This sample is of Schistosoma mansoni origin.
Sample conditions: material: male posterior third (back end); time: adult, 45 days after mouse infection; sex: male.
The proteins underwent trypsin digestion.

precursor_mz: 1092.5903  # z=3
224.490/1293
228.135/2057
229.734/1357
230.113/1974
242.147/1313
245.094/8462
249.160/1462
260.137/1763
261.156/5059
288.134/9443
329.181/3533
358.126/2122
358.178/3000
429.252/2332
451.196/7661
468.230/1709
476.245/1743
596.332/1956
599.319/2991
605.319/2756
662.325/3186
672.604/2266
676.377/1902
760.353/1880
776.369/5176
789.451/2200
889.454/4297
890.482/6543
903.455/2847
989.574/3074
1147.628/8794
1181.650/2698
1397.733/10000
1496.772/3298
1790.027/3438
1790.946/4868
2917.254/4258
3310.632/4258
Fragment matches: internal-GAV (228.14), b3+ (230.11), b4+ (329.18), internal-PM[+15.9949]L (358.18), y5+ (605.32), y7+ (789.45), y8+ (890.48), y9+ (989.57), y11+ (1147.63), b12+ (1181.65), y13+ (1397.73), y14+ (1496.77)
Candidate: TGAVVDILAQNVIQPM[+15.9949]LVSYSAVTLATETVR (fairly confident, 90%)
Modifications: oxidation on M16
Molecular formula: C144H243N37O47S
Error: +0.2 ppm
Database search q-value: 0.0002
Organism: Schistosoma mansoni
Precursor neutral mass: 3274.749 Da
Order not fixed by the main ion series: T1-A3, V5-V12, I13-L17, S19-Y20, S21-A22, L25-A26, T27-R31